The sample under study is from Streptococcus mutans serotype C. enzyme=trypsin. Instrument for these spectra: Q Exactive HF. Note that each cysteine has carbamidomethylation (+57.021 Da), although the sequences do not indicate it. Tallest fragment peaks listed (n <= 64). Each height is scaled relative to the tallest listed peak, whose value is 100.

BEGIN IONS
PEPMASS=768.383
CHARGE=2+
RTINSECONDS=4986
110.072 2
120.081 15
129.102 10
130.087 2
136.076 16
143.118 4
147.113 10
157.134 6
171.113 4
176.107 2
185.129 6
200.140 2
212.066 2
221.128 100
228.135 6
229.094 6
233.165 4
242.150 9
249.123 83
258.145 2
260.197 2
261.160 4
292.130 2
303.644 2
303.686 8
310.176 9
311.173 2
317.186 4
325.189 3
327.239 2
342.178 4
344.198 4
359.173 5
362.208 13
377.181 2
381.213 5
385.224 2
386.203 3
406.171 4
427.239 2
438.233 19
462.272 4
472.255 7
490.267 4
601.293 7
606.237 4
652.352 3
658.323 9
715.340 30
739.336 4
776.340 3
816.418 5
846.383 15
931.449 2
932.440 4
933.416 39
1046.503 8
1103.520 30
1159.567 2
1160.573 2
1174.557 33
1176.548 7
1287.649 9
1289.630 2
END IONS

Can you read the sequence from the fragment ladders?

Precursor (2+) at m/z 768.383: neutral mass 1534.751 Da.

y series (read from the C-terminus; start 19.018, water plus a proton):
y1 147.113: +128.095 = K
y2 310.176: +163.063 = Y
y3 381.213: +71.037 = A
y4 438.233: +57.020 = G
y5 601.293: +163.060 = Y
y6 658.323: +57.030 = G
y7 715.340: +57.017 = G
y8 846.383: +131.043 = M
y9 933.416: +87.033 = S
y10 1046.503: +113.087 = L/I
y11 1103.520: +57.017 = G
y12 1174.557: +71.037 = A
y13 1287.649: +113.092 = L/I
MH+ - last y ion: 248.11 = a gap consistent with F + T

b ions in order from the N-terminus, measured from a proton (1.007):
b2 249.123: +248.116 = a gap consistent with F + T
b3 362.208: +113.085 = L/I
b 490.267: +128.059 = a gap consistent with Q, or A + G

These singly charged ions give only part of the sequence: [248.116]LAGLSMGGYGAYK. Each L may be isoleucine.

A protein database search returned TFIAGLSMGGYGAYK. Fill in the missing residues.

Gap 248.116 -> TF (248.116)
Its calculated mass is 1534.749 Da, and the precursor gives 1534.751.

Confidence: very strong, 99%
Annotated peaks: y1 (147.113); y2 (310.176); y3 (381.213); y4 (438.233); y5 (601.293); y6 (658.323); y7 (715.340); y8 (846.383); y9 (933.416); y10 (1046.503); y11 (1103.520); y12 (1174.557); y13 (1287.649); b2 (249.123); b3 (362.208); b5 (490.267); y1-18 (129.102); y1-17 (130.087); b3-18 (344.198); b5-18 (472.255); a2 (221.128); a5 (462.272); internal GL-28 (143.118); internal IA-28 (157.134); internal GL (171.113); internal IA (185.129); internal FI-28 (233.165); internal IAG (242.150); internal GLS (258.145); internal FI (261.160); internal YGA (292.130); immonium F (120.081); immonium Y (136.076)